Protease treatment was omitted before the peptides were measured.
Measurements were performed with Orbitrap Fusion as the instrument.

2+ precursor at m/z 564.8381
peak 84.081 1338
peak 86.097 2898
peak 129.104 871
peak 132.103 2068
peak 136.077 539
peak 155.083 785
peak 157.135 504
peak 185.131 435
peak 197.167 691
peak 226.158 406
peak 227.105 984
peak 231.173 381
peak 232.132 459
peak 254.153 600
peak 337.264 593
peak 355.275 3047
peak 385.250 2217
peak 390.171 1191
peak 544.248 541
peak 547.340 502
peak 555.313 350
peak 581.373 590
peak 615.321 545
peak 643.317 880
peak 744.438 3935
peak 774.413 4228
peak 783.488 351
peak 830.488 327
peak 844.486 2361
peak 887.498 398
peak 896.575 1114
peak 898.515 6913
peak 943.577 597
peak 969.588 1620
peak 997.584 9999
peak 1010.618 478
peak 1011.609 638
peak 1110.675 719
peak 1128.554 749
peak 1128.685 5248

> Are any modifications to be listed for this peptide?
Negative.

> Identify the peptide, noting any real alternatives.
KLLPEYPGVL
Confidence in the match: high

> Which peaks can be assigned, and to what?
  84.081 imm(K-NH3)
  86.097 imm(L/I)
  132.103 y1+
  136.077 imm(Y)
  155.083 internal-PG
  227.105 internal-PE
  231.173 y2+
  254.153 internal-PGV
  337.264 b3-H2O+
  355.275 b3+
  385.250 y4+
  390.171 internal-PEY
  544.248 internal-PEYPG
  581.373 b5+
  643.317 internal-PEYPGV
  744.438 b6+
  774.413 y7+
  887.498 y8+
  898.515 b8+
  969.588 a9+
  997.584 b9+
  1128.685 precursor+

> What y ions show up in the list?
y1, y2, y4, y7 and y8.